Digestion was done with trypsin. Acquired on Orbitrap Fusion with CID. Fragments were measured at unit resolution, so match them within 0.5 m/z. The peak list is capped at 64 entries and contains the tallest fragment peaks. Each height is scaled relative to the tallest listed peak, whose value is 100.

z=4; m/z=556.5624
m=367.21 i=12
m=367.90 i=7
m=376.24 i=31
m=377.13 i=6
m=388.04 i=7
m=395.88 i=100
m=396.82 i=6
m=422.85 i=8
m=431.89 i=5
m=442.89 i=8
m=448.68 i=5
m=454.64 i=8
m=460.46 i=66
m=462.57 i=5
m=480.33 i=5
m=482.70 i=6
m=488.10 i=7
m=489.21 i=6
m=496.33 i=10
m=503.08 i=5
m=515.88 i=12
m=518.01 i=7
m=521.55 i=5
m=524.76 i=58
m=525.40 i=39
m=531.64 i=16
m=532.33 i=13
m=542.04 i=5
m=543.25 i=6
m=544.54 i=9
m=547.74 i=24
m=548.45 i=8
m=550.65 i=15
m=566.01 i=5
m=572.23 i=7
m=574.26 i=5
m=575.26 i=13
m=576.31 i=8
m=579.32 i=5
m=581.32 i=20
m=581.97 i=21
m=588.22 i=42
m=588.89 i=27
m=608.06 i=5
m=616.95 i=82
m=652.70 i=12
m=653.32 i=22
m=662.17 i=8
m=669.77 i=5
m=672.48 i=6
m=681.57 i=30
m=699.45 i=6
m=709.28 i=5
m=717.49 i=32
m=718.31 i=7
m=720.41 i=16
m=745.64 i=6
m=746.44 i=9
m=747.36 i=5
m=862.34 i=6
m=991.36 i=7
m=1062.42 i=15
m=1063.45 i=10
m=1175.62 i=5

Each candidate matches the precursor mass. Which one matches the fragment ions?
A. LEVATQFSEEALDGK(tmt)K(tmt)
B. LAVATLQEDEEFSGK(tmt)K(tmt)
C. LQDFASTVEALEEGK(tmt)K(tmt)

Which one? C, LQDFASTVEALEEGK(tmt)K(tmt).

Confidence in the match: confident, 99%
Peaks accounted for: 367.21 -> y2^2; 376.24 -> y1; 377.13 -> y1 isotope; 395.88 -> y3^2; 422.85 -> b8-H2O^2; 431.89 -> b8^2; 460.46 -> y4^2; 496.33 -> b9^2; 524.76 -> y5^2; 531.64 -> b10^2; 550.65 -> y11^3; 575.26 -> b5; 581.32 -> y6^2; 588.22 -> b11^2; 616.95 -> y7^2; 653.32 -> b12^2; 662.17 -> b6; 681.57 -> y8^2; 717.49 -> b13^2; 862.34 -> b8; 991.36 -> b9; 1062.42 -> b10; 1063.45 -> b10 isotope; 1175.62 -> b11